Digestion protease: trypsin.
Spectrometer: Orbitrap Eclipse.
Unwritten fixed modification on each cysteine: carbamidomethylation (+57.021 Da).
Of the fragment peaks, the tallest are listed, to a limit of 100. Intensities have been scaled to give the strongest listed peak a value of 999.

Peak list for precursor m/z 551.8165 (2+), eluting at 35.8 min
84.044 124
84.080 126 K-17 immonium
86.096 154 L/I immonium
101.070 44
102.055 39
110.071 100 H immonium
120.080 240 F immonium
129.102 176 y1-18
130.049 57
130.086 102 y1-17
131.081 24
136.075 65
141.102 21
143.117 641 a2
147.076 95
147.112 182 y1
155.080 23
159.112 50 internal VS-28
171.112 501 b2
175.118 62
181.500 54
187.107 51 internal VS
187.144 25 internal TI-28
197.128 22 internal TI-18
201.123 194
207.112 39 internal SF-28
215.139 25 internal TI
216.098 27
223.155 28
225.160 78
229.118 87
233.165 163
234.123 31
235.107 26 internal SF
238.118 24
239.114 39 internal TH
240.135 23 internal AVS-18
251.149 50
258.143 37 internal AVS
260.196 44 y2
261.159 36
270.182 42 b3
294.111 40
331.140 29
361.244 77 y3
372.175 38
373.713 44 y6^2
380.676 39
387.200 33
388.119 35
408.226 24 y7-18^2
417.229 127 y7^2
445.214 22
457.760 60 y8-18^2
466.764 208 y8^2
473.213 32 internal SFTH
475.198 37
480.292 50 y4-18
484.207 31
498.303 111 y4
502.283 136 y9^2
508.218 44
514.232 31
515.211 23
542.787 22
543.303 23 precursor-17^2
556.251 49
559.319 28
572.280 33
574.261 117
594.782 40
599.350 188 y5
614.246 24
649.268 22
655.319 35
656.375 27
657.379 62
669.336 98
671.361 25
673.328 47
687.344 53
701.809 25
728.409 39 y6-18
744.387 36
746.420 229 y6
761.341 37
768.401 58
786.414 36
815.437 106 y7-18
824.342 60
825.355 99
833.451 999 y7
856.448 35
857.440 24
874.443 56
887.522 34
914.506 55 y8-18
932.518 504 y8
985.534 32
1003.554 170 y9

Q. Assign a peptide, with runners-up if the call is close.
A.
* VAVSFTHTIK (confidence 99%)

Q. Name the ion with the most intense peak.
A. The ion y7 accounts for m/z 833.451: the last 7 residues (SFTHTIK), charge 1+.

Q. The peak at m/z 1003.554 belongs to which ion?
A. Ion: y9. m/z: 1003.554. Corresponds to the last 9 residues (AVSFTHTIK), charge 1+.

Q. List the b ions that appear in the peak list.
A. b2 and b3.